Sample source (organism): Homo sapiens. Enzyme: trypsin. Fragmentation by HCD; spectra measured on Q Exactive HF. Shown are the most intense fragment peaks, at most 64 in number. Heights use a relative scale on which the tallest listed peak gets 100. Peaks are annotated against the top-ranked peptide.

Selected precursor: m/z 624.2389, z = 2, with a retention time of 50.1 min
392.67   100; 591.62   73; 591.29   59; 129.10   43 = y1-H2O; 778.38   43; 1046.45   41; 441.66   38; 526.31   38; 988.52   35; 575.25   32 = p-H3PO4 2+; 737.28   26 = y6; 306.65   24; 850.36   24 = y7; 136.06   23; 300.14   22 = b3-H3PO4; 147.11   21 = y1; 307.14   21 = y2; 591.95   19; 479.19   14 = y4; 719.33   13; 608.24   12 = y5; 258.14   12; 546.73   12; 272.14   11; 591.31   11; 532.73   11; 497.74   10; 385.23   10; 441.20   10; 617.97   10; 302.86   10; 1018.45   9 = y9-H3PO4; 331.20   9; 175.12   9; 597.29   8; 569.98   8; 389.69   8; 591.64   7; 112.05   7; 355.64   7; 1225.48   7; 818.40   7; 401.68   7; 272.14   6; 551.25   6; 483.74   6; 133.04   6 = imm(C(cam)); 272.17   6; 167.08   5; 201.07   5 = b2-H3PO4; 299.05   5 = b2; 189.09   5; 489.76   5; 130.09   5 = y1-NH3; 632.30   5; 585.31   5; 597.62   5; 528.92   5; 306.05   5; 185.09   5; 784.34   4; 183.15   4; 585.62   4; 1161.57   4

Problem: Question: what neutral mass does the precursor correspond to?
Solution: 1246.463 Da. Working: subtract the proton mass 1.00728 from the m/z, then multiply by 2.

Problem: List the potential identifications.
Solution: MS(+79.97)VIEEGDC(+57.02)K
Certainty: very strong, 99%
Not ruled out: none close

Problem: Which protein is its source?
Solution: Glycogen phosphorylase, brain form (PYGB, P11216), residues 429 to 438.

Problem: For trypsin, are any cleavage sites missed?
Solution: No.

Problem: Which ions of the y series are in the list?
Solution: y1, y2, y4, y5, y6 and y7.